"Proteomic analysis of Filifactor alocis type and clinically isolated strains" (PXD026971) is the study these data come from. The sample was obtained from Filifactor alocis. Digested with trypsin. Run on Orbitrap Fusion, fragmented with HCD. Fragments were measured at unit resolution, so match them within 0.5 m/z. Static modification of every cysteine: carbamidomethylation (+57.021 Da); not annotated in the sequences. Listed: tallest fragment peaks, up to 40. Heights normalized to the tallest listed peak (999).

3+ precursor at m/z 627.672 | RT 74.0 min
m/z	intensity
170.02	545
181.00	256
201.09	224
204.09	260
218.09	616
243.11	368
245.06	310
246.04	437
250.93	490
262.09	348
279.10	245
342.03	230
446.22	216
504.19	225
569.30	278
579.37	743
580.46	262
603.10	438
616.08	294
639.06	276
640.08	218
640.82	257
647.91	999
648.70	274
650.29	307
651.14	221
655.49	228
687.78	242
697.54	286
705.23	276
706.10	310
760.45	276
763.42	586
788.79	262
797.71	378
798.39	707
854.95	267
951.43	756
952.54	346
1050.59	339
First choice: NM(ox)IEVPMVGTTIPHVVK
Estimated probability: 85%
Not ruled out: something unlisted (confidence 15%)
Calculated monoisotopic mass: 1879.9900 Da
Order taken from the database: N1-M2, I3-E4, P6-M7, G9-I12, P13-V15, V16-K17
Fragment ions:
y2 246.04
y5 579.37
y9 951.43
y10 1050.59
b2 262.09
b4 504.19
b5 603.10
y5 13C 580.46
y9 13C 952.54